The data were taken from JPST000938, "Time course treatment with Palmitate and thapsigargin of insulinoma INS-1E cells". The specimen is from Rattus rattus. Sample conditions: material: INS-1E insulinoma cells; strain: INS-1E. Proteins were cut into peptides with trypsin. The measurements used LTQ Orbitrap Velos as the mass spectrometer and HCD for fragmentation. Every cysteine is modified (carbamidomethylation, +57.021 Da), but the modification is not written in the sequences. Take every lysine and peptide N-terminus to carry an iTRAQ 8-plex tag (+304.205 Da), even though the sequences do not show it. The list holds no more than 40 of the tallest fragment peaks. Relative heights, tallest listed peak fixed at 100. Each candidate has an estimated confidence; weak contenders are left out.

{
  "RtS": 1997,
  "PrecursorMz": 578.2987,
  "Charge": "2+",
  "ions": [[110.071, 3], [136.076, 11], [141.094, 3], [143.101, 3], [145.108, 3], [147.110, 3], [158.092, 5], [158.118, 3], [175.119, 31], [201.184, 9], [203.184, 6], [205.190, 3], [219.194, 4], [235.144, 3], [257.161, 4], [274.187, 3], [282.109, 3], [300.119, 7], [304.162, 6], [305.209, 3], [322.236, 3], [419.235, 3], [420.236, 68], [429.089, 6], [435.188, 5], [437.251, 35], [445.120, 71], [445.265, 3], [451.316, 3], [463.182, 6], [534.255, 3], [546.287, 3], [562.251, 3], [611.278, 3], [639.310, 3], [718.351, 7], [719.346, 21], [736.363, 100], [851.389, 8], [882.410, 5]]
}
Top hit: DPSDYVR - 99%
Modifications: only the fixed ones
Elemental formula: C43[13C]7H78N13[15N]O17
Cleavages seen: 5 of 6
Source protein: RNA-binding protein 42 (Rbm42, Q6AXT7)
Protein positions: 429-435
Stretches of unproven order: S3-D4
Assignments: y(6) = 736.363; b(1) = 420.236; y(3) = 437.251; y(1) = 175.119; b(4) = 719.346; Imm-Y = 136.076; y(6)-H2O = 718.351; internal PSD = 300.119; internal PSDY = 463.182; y(1)-NH3 = 158.092; b(5) = 882.410; y(2)-NH3 = 257.161; internal PSDYV = 562.251; y(5) = 639.310; intact tag = 305.209; internal PSD-H2O = 282.109; y(3)-H2O = 419.235; y(2) = 274.187